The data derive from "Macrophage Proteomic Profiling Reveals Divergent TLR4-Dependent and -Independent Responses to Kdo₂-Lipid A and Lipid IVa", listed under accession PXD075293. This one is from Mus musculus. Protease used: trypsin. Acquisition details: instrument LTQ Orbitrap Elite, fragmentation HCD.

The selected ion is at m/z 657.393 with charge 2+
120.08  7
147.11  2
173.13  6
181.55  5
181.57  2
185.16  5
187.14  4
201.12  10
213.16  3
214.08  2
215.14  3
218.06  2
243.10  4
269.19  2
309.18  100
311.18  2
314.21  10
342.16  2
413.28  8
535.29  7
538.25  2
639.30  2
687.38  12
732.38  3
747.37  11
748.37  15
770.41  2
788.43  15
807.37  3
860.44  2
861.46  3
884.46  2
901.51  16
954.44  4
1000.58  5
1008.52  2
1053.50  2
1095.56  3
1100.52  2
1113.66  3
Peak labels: {"y6": 687.38, "y7": 788.43, "y8": 901.51, "y9": 1000.58, "y10": 1113.66, "b2": 201.12, "b3": 314.21, "b4": 413.28, "a2": 173.13}
ID: TVLVITPSNTLR - fairly high, 90%
Molecular formula: C58H104N16O18; Share of listed intensity explained: 29%; Protein: Sialoadhesin (Siglec1, Q62230); Position in protein: 705-716; Taxon: Mus musculus; Measured neutral mass: 1312.771 Da; Order taken from the database: T1-V2, P7-R12